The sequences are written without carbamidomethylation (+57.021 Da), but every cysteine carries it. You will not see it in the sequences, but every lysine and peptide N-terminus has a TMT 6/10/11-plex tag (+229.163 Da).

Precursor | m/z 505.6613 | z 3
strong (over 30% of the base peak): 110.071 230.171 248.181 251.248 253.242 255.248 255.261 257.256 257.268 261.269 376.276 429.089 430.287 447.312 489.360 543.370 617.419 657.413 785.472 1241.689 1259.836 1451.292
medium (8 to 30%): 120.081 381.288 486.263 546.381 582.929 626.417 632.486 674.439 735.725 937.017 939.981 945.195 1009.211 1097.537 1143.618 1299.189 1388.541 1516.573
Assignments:
376.28  y1
447.31  y2
546.38  y3
617.42  y4
430.29  b2
543.37  b3
657.41  b4
785.47  b5
230.17  whole tag
Top candidate: TVLNQIAVAK 99%
Matched intensity: 32%
Backbone bonds with an ion: 8 of 9
Precursor neutral mass: 1513.962 Da
Specificity: one end was not made by the enzyme

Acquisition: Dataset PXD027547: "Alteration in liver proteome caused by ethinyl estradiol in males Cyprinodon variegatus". Species sampled: Cyprinodon variegatus. Conditions of this sample: run type: fraction series; material: liver; sex: male; TMT mix: 5 ethinyl estradiol 100 ng/L pools and 5 solvent control (DMSO) pools; time: 7 days exposure. The peptides result from digestion with trypsin. Spectrometer: LTQ Orbitrap Elite.